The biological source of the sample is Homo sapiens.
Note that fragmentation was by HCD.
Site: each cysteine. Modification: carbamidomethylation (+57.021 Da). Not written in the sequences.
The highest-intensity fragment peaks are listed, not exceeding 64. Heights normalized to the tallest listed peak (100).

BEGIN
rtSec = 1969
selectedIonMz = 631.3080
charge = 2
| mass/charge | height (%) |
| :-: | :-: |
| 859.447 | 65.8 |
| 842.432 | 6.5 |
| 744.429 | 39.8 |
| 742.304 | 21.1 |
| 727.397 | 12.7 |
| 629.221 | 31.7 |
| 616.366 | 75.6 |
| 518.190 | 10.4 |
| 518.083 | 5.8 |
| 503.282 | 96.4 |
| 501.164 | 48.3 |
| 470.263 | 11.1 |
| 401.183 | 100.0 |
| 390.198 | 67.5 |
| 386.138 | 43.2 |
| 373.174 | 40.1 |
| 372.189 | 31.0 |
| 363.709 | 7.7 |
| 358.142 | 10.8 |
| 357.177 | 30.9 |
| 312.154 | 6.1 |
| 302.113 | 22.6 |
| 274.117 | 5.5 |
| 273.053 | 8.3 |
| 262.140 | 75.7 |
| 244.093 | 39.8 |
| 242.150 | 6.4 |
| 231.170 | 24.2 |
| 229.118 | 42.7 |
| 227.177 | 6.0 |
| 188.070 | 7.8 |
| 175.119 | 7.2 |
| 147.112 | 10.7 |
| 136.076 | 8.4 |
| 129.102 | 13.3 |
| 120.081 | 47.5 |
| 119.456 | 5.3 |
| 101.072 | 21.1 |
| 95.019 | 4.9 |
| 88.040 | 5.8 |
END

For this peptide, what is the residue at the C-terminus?
Lysine, written K.

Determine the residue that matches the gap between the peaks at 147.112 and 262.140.
Between the peaks lies a gap of 115.028, matching aspartate (D), for which the residue mass is 115.027.

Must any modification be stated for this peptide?
No modification to report.

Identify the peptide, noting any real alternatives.
CELDQLLQDK
Probability correct: 99%

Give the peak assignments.
imm D 88.04; imm Q 101.07; y1-H2O 129.10; y1 147.11; int(LL) 227.18; int(LD) 229.12; int(QL) 242.15; int(DQ) 244.09; y2 262.14; int(LDQ) 357.18; y6-H2O++ 363.71; y3-H2O 372.19; y3-NH3 373.17; y3 390.20; int(LDQL) 470.26; y4 503.28; b4 518.19; y5 616.37; b5-NH3 629.22; y6-NH3 727.40; b6-NH3 742.30; y6 744.43; y7-NH3 842.43; y7 859.45

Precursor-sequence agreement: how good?
Error -0.4 ppm vs. calculated m/z 631.3083.

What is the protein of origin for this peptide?
Putative ATP-dependent RNA helicase DHX57 (DHX57, Q6P158), residues 1349 to 1358.

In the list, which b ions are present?
b4.

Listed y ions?
y1, y2, y3, y4, y5, y6 and y7.